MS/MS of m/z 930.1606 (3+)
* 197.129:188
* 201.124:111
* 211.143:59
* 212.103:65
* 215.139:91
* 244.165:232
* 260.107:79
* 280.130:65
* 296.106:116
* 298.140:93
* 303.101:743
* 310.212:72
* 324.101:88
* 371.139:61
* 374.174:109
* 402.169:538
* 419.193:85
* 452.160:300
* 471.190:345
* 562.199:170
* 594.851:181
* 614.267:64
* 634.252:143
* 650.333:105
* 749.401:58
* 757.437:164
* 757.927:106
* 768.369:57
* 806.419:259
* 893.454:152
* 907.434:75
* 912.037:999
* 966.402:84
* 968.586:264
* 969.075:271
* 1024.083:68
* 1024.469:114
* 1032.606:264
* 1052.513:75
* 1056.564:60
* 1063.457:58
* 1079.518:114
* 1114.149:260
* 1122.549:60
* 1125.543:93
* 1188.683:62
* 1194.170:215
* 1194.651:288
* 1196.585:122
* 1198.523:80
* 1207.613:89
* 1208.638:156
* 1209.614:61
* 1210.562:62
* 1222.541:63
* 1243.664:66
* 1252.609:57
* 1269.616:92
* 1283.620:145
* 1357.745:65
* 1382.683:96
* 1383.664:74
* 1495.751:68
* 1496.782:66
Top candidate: [Acetyl]-MEVC[Carbamidomethyl]YQLPVLPLDRPVPQHVLSR [fairly high]
Formula: C125H202N34O34S2
Calculated mass: 2787.4564 Da
Precursor mass error: +1.3 ppm
Bond coverage: 10 of 22
Observed mass: 2787.460 Da
Assignments: y9 = 1032.606 | y10 = 1188.683 | y10 2+ = 594.851 | y13 2+ = 757.437 | y16 2+ = 912.037 | y17 2+ = 968.586 | y19 2+ = 1114.149 | y20 2+ = 1194.170 | b2 = 303.101 | b3 = 402.169 | b4 = 562.199 | b7 = 966.402 | b8 = 1063.457 | b20 2+ = 1207.613 | y18-NH3 2+ = 1024.083 | a3 = 374.174 | internal PV = 197.129 | internal LS = 201.124 | internal LP = 211.143 | internal VC[Carbamidomethyl] = 260.107 | internal C[Carbamidomethyl]Y-CO = 296.106 | internal LPV = 310.212 | internal C[Carbamidomethyl]Y = 324.101 | internal C[Carbamidomethyl]YQ = 452.160

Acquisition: The biological source of the sample is Homo sapiens. Enzyme used for proteolysis: trypsin. Note that fragmentation was by HCD.